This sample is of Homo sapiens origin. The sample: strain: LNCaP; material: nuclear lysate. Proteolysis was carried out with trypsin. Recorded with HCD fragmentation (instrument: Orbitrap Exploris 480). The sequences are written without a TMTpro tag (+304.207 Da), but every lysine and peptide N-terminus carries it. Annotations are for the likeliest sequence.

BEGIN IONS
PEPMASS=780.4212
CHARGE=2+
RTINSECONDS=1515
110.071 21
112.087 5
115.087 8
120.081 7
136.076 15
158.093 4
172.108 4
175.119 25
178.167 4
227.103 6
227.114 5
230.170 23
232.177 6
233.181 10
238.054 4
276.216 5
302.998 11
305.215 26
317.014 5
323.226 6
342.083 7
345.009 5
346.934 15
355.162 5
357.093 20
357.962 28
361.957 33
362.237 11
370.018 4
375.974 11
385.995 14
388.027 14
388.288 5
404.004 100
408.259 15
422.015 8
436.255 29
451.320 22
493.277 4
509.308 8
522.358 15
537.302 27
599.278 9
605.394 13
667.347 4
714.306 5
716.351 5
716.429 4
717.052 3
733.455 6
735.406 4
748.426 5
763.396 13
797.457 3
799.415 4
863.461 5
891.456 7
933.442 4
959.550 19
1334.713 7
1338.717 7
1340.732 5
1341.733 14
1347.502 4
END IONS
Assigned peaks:
451.320,y1+ +K
522.358,y2+ +A
797.457,y4+ +QM(+15.99)
436.255,b1+ +M
537.302,b2+ +T
763.396,b4+ +PE
891.456,b5+ +Q
605.394,y3-CH4SO+
733.455,y4-CH4SO+
959.550,y6-CH4SO+
408.259,a1+
509.308,a2+
735.406,a4+
863.461,a5+
748.426,precursor-CH4SO++
305.215,cleaved tag
Candidates:
#1 MTPEQM(+15.99)AK - confident, 99%
Molecular formula: C54[13C]14H116N12[15N]4O20S2
Monoisotopic mass: 1558.8344 Da
Error: -4.2 ppm
Share of listed intensity explained: 29%
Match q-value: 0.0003
Source protein: Unconventional myosin-VI (MYO6, Q9UM54)
Protein positions: 1053-1060
Taxon: Homo sapiens
Precursor neutral mass: 1558.828 Da